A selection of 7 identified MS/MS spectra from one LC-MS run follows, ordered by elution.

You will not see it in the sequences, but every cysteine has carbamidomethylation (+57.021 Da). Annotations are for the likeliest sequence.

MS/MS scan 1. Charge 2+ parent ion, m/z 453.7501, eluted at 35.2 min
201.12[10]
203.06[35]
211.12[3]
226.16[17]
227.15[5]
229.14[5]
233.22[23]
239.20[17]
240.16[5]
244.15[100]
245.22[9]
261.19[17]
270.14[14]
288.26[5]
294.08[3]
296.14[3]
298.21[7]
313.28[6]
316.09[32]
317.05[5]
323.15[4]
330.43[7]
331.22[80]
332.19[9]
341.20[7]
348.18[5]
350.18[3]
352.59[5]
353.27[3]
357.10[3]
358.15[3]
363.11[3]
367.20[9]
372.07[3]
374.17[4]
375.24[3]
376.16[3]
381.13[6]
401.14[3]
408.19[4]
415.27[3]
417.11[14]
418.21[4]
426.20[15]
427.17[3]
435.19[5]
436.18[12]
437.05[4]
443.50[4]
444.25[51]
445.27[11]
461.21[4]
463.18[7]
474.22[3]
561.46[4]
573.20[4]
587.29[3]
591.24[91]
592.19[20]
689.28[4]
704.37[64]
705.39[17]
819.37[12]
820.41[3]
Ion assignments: b2 (203.06), y2-H2O (226.16), y2 (244.15), b3 (316.09), y3 (331.22), y4-H2O (426.20), a4 (435.19), y4 (444.25), y4 isotope (445.27), b4 (463.18), y5 (591.24), y5 isotope (592.19), y6 (704.37), y6 isotope (705.39), y7 (819.37), y7 isotope (820.41)
Sequences that fit:
#1 SDLFISPK 0.99
Modifications: none
Protein: Putative formate dehydrogenase YrhE (yrhE, Q795Y4)
Location: 469-476

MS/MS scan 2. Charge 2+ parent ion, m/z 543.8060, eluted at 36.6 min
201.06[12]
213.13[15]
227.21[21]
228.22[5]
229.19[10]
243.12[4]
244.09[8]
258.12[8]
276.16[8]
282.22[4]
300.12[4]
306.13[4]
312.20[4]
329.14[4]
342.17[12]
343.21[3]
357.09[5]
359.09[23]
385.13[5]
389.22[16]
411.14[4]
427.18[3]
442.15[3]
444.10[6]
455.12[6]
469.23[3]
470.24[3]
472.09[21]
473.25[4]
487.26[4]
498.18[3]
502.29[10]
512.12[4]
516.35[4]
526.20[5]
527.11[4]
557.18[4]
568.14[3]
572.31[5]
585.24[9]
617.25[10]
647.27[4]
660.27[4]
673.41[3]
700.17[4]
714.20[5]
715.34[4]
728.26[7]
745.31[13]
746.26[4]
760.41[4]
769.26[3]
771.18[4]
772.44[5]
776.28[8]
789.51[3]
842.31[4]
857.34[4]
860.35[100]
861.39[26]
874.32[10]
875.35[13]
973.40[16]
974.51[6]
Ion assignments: b2 (227.21), y2-H2O (258.12), y2 (276.16), b3 (342.17), y3 (389.22), b4 (470.24), y8++ (487.26), y4 (502.29), b5-NH3 (568.14), b5 (585.24), y5 (617.25), y6 (745.31), y6 isotope (746.26), y7-H2O (842.31), y7 (860.35), y7 isotope (861.39), y8 (973.40), y8 isotope (974.51)
Sequences that fit:
#1 LIDQDLLEK 0.99
Modifications: none
Protein: Uncharacterized protein YpbG (ypbG, P50733)
Location: 59-67

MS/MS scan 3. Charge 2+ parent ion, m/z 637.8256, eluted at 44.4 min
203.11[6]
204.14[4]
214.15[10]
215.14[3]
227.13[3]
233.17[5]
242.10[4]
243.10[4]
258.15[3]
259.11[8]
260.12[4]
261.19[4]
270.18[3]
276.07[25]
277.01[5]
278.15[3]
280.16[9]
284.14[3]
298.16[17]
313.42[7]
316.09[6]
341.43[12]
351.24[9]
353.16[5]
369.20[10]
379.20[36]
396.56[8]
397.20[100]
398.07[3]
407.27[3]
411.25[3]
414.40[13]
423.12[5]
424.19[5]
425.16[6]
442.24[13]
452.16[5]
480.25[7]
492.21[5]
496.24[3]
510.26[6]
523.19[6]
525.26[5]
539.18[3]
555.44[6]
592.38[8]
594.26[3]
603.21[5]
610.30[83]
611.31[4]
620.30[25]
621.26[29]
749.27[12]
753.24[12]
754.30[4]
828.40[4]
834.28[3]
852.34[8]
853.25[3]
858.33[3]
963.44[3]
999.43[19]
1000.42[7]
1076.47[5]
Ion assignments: b2-H2O (258.15), b2-NH3 (259.11), b2 (276.07), y3 (351.24), b3 (423.12), y4 (452.16), y5 (523.19), y7 (753.24), y7 isotope (754.30), y8-H2O (834.28), y8 (852.34), y8 isotope (853.25), y9 (999.43), y9 isotope (1000.42)
Sequences that fit:
#1 FQFVTEATFGK 0.90
Modifications: none
Protein: Uncharacterized metallophosphoesterase YunD (yunD, O32133)
Location: 53-63

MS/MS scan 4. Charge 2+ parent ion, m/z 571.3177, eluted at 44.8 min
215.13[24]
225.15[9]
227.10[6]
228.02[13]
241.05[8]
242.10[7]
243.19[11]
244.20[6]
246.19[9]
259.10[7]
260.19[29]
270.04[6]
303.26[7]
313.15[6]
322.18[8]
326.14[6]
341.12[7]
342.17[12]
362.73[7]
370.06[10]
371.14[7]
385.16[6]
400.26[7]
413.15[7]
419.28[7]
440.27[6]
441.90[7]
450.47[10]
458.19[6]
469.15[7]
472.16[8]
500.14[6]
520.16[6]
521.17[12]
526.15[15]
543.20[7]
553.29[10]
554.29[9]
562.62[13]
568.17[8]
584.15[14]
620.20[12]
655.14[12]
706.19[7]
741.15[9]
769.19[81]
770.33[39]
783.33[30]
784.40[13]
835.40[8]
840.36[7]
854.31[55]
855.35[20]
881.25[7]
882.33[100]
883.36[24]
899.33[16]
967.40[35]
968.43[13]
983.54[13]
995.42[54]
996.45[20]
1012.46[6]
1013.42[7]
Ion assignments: b3-H2O or y2-H2O (228.02), y2 (246.19), y3 (303.26), b4-H2O (341.12), y5 (521.17), y6 (620.20), y7 (783.33), y7 isotope (784.40), y9 (983.54), b10 (995.42), b10 isotope (996.45)
Sequences that fit:
#1 SASIYVAFGVK 0.90
Modifications: none
Protein: Isoleucine--tRNA ligase (ileS, Q45477)
Location: 206-216

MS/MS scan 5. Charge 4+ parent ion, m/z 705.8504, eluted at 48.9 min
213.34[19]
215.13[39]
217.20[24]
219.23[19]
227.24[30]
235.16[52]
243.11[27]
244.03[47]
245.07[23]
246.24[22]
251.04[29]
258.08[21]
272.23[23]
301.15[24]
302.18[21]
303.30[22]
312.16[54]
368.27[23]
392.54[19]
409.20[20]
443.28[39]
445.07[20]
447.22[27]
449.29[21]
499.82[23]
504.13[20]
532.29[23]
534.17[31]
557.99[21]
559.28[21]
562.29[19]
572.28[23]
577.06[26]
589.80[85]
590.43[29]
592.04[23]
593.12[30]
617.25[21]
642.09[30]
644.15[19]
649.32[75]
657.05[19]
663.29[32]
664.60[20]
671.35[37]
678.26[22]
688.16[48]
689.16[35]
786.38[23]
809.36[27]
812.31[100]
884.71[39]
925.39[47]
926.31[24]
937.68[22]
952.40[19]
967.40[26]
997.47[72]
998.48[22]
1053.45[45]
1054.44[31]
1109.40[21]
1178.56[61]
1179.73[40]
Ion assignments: a2 (251.04), b4 (534.17), b5 (649.32), y12++ (663.29), y14++ (786.38), b6 (812.31), y16++ (884.71), b7 (925.39), b7 isotope (926.31), b8 (1053.45), b8 isotope (1054.44), y11 (1178.56), y11 isotope (1179.73)
Sequences that fit:
#1 DYRVDYIQPVDMFPQTAHVEAVAR 0.90
Modifications: none
Protein: Uncharacterized RNA methyltransferase YfjO (yfjO, O31545)
Location: 436-459

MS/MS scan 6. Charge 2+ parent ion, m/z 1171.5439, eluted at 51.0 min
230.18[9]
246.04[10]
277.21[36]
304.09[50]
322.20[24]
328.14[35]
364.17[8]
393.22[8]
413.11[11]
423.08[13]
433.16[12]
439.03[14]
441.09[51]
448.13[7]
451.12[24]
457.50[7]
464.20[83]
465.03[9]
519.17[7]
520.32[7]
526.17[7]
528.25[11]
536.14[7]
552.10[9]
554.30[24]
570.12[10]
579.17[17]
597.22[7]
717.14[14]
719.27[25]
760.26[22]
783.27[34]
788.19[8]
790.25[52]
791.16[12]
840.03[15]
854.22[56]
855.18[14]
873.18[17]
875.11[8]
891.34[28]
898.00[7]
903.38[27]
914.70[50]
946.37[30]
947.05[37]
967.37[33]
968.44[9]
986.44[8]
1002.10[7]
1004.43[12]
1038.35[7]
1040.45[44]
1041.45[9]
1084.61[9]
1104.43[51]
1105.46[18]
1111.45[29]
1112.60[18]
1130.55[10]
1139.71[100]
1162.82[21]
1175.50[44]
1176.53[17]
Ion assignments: y2 (246.04), b3-H2O (304.09), b3 (322.20), y3 (393.22), a4 (423.08), b4-H2O (433.16), b4 (451.12), y4 (464.20), y4 isotope (465.03), y5 (579.17), b7-H2O (760.26), y7 (783.27), y8 (854.22), y8 isotope (855.18), b8 (891.34), y16++ (898.00), y17++ (946.37), y9 (967.37), y9 isotope (968.44), b9-H2O (986.44), y18-H2O++ (1002.10), b9 (1004.43), y19++ or b20++ (1084.61), y10 (1104.43), y10 isotope (1105.46), prec-H2O++ (1162.82), y11 (1175.50), y11 isotope (1176.53)
Sequences that fit:
#1 SSFEPDDLIYAHIAGM[+15.9949]DAFAR 0.99
Modifications: oxidation on M16
Protein: Xylose isomerase (xylA, P0CI80)
Location: 351-371

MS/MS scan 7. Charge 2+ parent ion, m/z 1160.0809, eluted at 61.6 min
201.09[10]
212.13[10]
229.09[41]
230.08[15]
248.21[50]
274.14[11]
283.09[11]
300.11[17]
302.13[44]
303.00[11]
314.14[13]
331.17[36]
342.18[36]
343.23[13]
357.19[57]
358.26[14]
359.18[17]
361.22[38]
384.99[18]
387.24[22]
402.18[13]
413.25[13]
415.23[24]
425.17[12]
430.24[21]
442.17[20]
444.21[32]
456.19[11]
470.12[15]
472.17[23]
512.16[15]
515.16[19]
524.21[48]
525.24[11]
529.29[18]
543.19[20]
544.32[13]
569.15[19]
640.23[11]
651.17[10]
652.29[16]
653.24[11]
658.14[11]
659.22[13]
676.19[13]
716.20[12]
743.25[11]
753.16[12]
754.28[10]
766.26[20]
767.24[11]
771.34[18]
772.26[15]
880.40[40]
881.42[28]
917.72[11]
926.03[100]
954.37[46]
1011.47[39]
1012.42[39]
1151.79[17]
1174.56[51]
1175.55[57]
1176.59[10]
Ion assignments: a2 (201.09), b2 (229.09), y2 (248.21), a3 (314.14), b3 (342.18), y3 (361.22), b4 (413.25), a5 (442.17), b5 (470.12), y4 (524.21), y4 isotope (525.24), y5 (652.29), b8 (771.34), y7 (880.40), y7 isotope (881.42), y16++ (954.37), y8 (1011.47), y9 (1174.56)
Sequences that fit:
#1 LDIAGPGFINFYMNNQYLTK 0.99
Modifications: none
Protein: Arginine--tRNA ligase (argS, P46906)
Location: 83-102

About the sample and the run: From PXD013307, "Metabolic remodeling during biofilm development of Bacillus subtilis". The sample comes from Bacillus subtilis subsp. subtilis NCIB 3610 = ATCC 6051 = DSM 10. The sample: strain: NCIB 3610; material: pellicle biofilm cells; time: 28 h. Digest: trypsin. For these spectra the fragmentation method was HCD. Fragments were measured at unit resolution, so match them within 0.5 m/z.